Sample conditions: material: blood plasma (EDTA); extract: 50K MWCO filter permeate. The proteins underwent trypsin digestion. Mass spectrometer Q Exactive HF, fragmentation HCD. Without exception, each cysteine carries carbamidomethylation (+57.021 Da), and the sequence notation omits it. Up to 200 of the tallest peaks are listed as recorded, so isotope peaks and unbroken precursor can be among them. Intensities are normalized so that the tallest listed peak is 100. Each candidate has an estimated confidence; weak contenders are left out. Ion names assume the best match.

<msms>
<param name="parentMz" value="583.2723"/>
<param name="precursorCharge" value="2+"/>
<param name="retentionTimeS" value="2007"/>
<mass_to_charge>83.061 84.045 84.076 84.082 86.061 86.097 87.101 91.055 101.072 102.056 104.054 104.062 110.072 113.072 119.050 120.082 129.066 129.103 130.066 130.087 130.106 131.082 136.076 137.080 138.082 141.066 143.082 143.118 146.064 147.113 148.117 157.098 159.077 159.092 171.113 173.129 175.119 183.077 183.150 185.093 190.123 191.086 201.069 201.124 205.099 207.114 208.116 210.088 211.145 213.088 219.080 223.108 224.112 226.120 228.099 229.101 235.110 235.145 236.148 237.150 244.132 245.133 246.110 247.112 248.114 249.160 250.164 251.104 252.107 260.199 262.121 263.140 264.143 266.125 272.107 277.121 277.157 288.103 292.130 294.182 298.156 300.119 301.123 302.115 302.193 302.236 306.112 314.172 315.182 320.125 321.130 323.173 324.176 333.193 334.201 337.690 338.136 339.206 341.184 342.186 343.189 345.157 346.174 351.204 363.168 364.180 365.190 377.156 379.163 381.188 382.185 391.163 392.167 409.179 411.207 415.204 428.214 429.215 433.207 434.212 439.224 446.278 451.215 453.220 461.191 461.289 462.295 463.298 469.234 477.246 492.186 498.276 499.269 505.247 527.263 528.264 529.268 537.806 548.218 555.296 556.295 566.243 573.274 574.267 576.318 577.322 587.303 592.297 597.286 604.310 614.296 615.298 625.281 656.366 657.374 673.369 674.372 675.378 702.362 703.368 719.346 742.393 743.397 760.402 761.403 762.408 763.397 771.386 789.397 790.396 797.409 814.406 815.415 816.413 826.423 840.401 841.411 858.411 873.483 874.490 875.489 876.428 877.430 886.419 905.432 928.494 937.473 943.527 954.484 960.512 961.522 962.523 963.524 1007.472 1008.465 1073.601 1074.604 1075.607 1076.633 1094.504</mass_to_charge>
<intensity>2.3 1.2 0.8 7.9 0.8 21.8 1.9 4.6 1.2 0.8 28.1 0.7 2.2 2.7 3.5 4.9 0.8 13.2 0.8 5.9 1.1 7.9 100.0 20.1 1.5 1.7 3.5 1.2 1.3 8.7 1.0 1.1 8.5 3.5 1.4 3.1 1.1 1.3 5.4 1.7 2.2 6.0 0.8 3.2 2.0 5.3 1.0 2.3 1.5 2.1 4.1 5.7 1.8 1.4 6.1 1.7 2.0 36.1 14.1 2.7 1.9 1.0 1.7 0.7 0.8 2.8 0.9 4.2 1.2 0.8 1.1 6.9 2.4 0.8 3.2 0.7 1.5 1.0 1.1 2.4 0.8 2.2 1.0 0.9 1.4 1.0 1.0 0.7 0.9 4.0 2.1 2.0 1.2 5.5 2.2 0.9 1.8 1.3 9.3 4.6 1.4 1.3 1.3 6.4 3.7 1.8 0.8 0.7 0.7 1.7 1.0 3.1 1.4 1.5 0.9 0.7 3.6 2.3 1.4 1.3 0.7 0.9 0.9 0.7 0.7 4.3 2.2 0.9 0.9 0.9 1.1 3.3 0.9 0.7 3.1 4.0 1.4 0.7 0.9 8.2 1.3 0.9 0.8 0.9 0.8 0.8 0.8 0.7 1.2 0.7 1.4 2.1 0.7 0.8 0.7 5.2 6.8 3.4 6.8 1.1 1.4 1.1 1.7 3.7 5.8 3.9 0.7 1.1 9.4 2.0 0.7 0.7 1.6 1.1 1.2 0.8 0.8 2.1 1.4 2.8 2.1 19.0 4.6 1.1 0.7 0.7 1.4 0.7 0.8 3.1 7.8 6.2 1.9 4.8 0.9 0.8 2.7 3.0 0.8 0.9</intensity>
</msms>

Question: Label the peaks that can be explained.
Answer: K-NH3 immonium 84.082, M immonium 104.054, F immonium 120.082, y1-H2O 129.103, y1-NH3 130.087, y1-H2O iso1 130.106, a2 131.082, b2-H2O 141.066, y1 147.113, y1 iso1 148.117, b2 159.077, a3 262.121, b3-H2O 272.107, y2-NH3 277.157, int(SMS-H2O) 288.103, int(SFG) 292.130, y2 294.182, int(SMS) 306.112, y3 351.204, int(SSFG) 379.163, y4 498.276, y5 555.296, y5 iso1 556.295, p-H2O^2 574.267, y6 702.362, y6 iso1 703.368, y7-H2O 771.386, y7 789.397, y7 iso1 790.396, y8-H2O 858.411, y8 876.428, y8 iso1 877.430, y9 1007.472, y10 1094.504

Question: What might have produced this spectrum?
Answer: ASMSSFGFGFK 99%
Probable co-eluting peptide: YVASSYLSLSPDKWK [z=3] - b2 263.140, y2 333.193, y3 461.289, y4 576.318, y5 673.369, y6 760.402, y7 873.483, y9 1073.601